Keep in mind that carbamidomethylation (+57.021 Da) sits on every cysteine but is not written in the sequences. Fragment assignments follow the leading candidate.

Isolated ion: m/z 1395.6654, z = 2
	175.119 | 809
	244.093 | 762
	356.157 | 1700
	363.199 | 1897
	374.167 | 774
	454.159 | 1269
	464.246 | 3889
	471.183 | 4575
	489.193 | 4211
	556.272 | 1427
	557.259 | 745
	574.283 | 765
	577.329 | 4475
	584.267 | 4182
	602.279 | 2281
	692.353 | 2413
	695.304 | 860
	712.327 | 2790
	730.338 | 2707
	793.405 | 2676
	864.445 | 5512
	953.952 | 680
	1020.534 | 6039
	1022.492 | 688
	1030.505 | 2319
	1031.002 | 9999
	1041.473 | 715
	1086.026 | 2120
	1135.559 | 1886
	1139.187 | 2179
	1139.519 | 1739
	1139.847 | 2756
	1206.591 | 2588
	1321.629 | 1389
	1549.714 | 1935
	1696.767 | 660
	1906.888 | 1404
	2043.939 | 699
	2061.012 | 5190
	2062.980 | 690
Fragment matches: y1 +R (175.119), y3 +ST (363.199), y4 +T (464.246), y5 +I (577.329), y6 +D (692.353), y7 +T (793.405), y8 +A (864.445), y10 +GV (1020.534), y11 +D (1135.559), y12 +A (1206.591), y13 +N[Deamidated] (1321.629), y15 +NN (1549.714), y16 +F (1696.767), y18^2+ +PL (953.952), y20 +PG (2061.012), y20^2+ (1031.002), b4 (374.167), b5 +D (489.193), b6 +I (602.279), b7 +Q (730.338), y20-NH3 (2043.939), y20-NH3^2+ (1022.492), y21-H2O^2+ (1086.026), b4-H2O (356.157), b5-H2O (471.183), b6-H2O (584.267), b7-H2O (712.327), a6 (574.283), internal QD (244.093)
Likeliest peptide: SGTQDIQPGPLFNNN[Deamidated]ADGVATDITSTR, fairly confident
Molecular formula: C116H184N34O46 | Theoretical neutral mass: 2789.3104 Da | Mass error: +2.1 ppm | Share of listed intensity explained: 83% | Bond coverage: 18 of 26 | Protein match: Zinc finger CCCH-type antiviral protein 1 (ZC3HAV1, Q7Z2W4) | Position in protein: 417-443 | Species: Homo sapiens | Precursor neutral mass: 2789.316 Da

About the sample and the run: The origin of the sample is Homo sapiens. For digestion, trypsin was used. Spectra were acquired by HCD fragmentation.